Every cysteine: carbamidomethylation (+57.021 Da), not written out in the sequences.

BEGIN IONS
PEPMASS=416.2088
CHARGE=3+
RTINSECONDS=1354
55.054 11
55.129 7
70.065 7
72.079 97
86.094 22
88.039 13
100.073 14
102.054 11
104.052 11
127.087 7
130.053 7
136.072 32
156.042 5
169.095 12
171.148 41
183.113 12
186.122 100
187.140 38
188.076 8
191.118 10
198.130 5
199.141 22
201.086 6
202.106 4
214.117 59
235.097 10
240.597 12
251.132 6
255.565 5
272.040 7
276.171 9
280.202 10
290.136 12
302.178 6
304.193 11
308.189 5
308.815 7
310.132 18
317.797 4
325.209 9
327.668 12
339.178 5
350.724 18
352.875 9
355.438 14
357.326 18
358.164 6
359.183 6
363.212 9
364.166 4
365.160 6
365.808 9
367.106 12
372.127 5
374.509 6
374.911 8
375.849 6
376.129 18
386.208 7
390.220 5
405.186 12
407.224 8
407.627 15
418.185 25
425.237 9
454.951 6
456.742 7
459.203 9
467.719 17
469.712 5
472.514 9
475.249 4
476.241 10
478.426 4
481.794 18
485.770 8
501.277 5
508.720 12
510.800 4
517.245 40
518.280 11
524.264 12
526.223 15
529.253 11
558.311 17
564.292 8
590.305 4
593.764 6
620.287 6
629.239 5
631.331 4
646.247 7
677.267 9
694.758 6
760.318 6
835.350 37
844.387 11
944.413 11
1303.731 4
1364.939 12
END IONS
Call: NVVVGGYGHCGK (prob. 80%); anything else (prob. 20%)
Precursor neutral mass: 1245.605 Da
Peaks accounted for: 364.166: y3; 835.350: y8; 418.185: y8++; 467.719: y9++; 517.245: y10++; 214.117: b2; 459.203: y9-NH3++; 186.122: a2; 72.079: immonium V

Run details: Organism: Haloferax mediterranei ATCC 33500. The sample: strain: R-4 (ATCC 33500); material: membrane fraction (detergent micelles); genotype: wild type; treatment: anaerobic with 50 mM nitrate (denitrifying); time: 6 days anaerobic incubation; medium: 20% salt water with 0.5% yeast extract; extract: Triton X-100 solubilised membrane proteins; method: reversed-phase peptide LC, positive ESI QTOF, Auto MS/MS. The sample was digested using trypsin. Fragmentation used: CID.